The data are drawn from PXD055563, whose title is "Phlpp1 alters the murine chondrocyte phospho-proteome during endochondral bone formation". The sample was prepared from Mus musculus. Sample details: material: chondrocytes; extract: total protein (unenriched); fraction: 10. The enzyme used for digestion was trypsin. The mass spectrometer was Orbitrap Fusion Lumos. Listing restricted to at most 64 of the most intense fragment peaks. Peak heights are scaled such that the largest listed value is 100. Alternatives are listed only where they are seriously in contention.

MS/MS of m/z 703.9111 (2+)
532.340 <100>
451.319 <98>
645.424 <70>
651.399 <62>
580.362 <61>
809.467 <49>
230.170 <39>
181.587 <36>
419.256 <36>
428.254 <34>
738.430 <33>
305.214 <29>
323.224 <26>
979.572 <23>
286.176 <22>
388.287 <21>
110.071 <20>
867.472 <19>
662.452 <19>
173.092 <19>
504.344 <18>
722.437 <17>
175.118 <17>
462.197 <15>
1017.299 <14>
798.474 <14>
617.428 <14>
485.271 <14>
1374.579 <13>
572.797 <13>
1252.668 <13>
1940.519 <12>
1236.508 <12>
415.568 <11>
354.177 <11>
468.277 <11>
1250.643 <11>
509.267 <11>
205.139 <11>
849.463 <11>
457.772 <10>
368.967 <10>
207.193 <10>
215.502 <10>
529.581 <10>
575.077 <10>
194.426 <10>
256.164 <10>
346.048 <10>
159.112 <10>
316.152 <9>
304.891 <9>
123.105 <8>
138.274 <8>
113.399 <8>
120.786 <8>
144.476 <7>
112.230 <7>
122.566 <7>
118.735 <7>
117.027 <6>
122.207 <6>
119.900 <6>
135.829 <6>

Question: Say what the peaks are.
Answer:
y1 +K[TMTpro] 451.32
y2 +E 580.36
y3 +A 651.40
y4 +A 722.44
y5 +S 809.47
y7 +GL 979.57
b2 +TA 173.09
b3 +L 286.18
b5 +AA 428.25
b6 +G 485.27
ALA internal 256.16
whole tag 305.21

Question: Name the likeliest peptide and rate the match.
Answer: TALAAGLSAAEK[TMTpro] [99%]